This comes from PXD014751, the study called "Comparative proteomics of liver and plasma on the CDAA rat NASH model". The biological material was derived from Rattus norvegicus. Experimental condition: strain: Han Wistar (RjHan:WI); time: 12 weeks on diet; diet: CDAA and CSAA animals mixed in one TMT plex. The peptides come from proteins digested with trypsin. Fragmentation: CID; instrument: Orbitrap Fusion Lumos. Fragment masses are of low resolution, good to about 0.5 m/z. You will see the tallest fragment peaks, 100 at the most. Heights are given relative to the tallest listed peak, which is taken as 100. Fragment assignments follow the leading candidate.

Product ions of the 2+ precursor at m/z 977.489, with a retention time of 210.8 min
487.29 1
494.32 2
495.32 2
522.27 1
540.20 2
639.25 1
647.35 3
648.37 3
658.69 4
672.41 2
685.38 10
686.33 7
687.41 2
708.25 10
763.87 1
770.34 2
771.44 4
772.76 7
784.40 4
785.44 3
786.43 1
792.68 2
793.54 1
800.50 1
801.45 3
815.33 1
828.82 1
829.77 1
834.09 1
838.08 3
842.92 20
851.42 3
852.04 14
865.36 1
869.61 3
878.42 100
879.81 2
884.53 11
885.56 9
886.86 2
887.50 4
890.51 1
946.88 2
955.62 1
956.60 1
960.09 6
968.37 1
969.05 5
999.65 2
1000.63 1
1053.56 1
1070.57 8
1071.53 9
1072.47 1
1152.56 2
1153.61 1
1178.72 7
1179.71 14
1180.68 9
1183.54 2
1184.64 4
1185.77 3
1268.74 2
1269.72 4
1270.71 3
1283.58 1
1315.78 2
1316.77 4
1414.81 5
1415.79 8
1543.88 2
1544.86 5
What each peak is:
- 540.20: y5
- 639.25: y6
- 770.34: y7
- 771.44: b6
- 884.53: b7
- 1070.57: b9
- 1184.64: b10
- 1315.78: b11
- 1414.81: b12
- 1543.88: b13
- 1185.77: b10 isotope
Interpretation: [+229.1629]-SGLGQVIDANMVEGTAY - strong
Calculated mass: 1952.9716 Da; Bond coverage: 7 of 16; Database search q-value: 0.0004; Protein match: Alpha-methylacyl-CoA racemase (Amacr, P70473); Protein's organism: Rattus norvegicus; Measured neutral mass: 1952.963 Da; Cleavage: one end was not made by the enzyme; Order taken from the database: S1-V6, D8-A9, G14-Y17